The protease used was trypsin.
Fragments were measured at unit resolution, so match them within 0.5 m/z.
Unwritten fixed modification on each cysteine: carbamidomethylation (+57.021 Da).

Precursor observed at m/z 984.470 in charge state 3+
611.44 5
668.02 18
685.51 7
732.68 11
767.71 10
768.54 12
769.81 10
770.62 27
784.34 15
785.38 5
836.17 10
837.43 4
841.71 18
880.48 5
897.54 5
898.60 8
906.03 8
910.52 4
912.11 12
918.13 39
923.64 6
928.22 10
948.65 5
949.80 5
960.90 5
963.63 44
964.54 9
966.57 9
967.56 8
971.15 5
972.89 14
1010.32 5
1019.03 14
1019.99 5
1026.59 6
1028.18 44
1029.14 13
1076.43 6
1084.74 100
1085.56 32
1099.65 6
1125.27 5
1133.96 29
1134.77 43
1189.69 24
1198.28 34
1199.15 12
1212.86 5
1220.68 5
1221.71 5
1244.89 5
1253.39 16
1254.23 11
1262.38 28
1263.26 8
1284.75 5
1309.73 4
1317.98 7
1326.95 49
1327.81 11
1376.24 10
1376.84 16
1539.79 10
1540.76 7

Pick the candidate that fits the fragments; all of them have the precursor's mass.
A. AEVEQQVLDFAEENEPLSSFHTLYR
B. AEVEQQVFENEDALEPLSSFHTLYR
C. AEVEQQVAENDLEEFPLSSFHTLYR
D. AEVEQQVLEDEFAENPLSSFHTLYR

D, that is, AEVEQQVLEDEFAENPLSSFHTLYR.

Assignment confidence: 0.99
Labelled peaks:
mz,ion
923.64,y7
1010.32,y8
1220.68,y10
668.02,y11(2+)
732.68,y12(2+)
767.71,y13(2+)
841.71,y14(2+)
963.63,y16(2+)
1028.18,y17(2+)
1084.74,y18(2+)
1133.96,y19(2+)
1198.28,y20(2+)
1262.38,y21(2+)
1326.95,y22(2+)
1376.24,y23(2+)
918.13,y23(3+)
960.90,y24(3+)
685.51,b6
784.34,b7
897.54,b8
1026.59,b9
1019.03,y17-H2O(2+)
880.48,b8-NH3
785.38,b7 M+1